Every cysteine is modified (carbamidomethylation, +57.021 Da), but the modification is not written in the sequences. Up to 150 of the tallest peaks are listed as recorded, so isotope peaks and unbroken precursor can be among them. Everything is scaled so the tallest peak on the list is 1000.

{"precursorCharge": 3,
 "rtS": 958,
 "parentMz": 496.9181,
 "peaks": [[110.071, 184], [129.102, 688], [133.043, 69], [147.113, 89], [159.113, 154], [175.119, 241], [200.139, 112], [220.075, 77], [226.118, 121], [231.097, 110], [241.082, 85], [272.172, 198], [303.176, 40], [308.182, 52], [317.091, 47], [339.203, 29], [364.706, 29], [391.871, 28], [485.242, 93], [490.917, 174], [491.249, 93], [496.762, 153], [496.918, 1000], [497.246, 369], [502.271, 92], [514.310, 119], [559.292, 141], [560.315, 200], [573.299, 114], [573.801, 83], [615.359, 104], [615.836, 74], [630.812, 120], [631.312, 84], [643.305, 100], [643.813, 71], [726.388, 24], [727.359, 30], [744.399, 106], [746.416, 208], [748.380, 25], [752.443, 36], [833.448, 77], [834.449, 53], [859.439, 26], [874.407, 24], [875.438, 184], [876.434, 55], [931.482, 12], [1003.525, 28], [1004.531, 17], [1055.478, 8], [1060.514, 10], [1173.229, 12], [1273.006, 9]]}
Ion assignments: 175.119 -> y1, 231.097 -> a2, 241.082 -> b2-H2O, 272.172 -> y2, 308.182 -> y5^2, 490.917 -> precursor-H2O^3, 491.249 -> precursor-H2O^3 M+1, 496.918 -> precursor^3, 502.271 -> y8^2, 514.310 -> y4, 559.292 -> y9^2, 615.359 -> y5, 615.836 -> y10^2, 726.388 -> y6-H2O, 744.399 -> y6, 875.438 -> y7, 876.434 -> y7 M+1, 1003.525 -> y8, 1004.531 -> y8 M+1
Top hit: EELNKMETNKPR (prob. 0.99)
Chemical formula: C61H105N19O22S
Intensity explained: 45%
Source protein: ATP-dependent RNA helicase DHX29 (DHX29, Q7Z478)
Location: 477-488
Species: Homo sapiens
Residues the ladder does not order: N9-K10

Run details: The biological source of the sample is Homo sapiens. Digestion protease: trypsin. Fragmentation: HCD.